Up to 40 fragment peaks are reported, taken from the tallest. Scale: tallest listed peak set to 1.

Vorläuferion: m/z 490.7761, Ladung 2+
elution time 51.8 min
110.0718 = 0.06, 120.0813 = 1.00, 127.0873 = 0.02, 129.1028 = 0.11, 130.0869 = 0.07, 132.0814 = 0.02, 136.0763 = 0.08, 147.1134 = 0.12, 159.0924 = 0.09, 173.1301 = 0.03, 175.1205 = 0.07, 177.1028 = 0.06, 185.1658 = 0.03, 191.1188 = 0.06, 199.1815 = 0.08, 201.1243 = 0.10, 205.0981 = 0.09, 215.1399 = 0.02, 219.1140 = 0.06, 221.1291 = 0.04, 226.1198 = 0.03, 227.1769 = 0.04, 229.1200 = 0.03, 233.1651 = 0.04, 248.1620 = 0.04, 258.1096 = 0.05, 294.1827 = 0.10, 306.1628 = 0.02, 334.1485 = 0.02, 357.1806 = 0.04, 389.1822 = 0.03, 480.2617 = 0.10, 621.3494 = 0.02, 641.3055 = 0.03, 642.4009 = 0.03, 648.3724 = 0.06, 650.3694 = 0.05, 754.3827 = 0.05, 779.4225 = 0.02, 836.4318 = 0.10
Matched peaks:
147.1134: y1
248.1620: y2
641.3055: y5
754.3827: y6
227.1769: b2
129.1028: y1-H2O
130.0869: y1-NH3
199.1815: a2
120.0813: F immonium
Likeliest peptide: ILIFMDTK [firm, 98%]
Modified residues: none
Residues whose order the peaks leave open: F4-D6

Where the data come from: Enzyme: trypsin. Precursor fragmentation: HCD.